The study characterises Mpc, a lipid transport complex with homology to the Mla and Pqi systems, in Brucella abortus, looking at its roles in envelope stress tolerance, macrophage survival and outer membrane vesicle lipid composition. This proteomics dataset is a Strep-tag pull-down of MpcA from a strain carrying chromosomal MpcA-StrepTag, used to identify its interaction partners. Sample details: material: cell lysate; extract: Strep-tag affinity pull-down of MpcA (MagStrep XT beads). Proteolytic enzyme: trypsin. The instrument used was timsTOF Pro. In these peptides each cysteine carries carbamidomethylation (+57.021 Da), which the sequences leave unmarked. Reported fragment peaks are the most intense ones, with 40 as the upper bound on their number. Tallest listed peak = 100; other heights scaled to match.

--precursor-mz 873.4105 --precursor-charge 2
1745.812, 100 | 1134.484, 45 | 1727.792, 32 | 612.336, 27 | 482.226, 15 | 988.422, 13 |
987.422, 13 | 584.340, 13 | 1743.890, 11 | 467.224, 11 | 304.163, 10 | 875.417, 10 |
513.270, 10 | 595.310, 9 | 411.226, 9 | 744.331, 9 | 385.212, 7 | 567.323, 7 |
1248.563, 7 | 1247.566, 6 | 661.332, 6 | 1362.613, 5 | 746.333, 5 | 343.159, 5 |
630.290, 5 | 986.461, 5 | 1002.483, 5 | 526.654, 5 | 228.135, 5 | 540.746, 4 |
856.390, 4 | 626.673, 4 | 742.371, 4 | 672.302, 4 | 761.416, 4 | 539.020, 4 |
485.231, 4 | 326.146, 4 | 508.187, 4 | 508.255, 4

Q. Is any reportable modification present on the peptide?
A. No reportable modification.

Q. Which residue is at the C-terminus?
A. Arginine, symbol R.

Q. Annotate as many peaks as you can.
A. 304.163 -> y2 +ER, 467.224 -> y3 +Y, 630.290 -> y4 +Y, 744.331 -> y5 +N, 987.422 -> y7 +NE, 1134.484 -> y8 +F, 1247.566 -> y9 +L, 385.212 -> b4, 612.336 -> b6 +NL, 1002.483 -> b9 +FNE, 672.302 -> y10-H2O++, 482.226 -> b5-NH3, 595.310 -> b6-NH3, 742.371 -> b7-NH3, 584.340 -> a6, 1745.812 -> p, 343.159 -> internal-VEN, 988.422 -> y7 13C, 1248.563 -> y9 13C

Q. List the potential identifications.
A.
* VGVENLFNENYYER (prob. 99%)

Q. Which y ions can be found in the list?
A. y2, y3, y4, y5, y7, y8 and y9.